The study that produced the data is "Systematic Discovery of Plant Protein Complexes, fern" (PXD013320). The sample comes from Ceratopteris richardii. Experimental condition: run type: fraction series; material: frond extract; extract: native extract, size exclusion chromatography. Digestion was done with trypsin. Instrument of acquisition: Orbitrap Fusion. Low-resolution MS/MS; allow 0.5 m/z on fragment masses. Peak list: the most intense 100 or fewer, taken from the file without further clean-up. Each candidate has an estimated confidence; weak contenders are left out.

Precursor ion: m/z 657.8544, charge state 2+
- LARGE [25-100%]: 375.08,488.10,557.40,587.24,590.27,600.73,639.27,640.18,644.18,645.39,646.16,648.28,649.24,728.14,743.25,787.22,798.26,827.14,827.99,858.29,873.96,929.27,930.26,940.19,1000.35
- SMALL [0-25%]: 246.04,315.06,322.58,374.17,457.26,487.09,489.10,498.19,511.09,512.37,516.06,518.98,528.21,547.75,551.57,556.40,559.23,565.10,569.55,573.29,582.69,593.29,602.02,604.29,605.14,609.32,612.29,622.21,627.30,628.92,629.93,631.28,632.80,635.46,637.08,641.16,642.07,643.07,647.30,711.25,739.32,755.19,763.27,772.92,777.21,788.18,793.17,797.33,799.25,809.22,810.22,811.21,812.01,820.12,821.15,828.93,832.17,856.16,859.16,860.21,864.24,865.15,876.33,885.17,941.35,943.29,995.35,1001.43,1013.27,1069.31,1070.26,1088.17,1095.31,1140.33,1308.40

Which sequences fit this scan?
1) SNIAAAEAVIEAR | 99%

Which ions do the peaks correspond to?
246.04 y2, 315.06 b3, 375.08 y3, 488.10 y4, 489.10 y4 M+1, 511.09 b6-NH3, 557.40 y11²⁺, 587.24 y5, 728.14 b8, 787.22 y7, 809.22 b9-H2O, 827.14 b9, 858.29 y8, 859.16 y8 M+1, 929.27 y9, 930.26 y9 M+1, 1000.35 y10, 1001.43 y10 M+1, 1069.31 b11, 1140.33 b12

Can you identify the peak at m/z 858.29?
The m/z 858.29 peak is y8, meaning the last 8 residues (AEAVIEAR), charge 1+.

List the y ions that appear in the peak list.
y2, y3, y4, y5, y7, y8, y9, y10 and y11.

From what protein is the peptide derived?
Lipoxygenase (KP509_25G030300, A0A8T2RQ01), residues 772 to 784.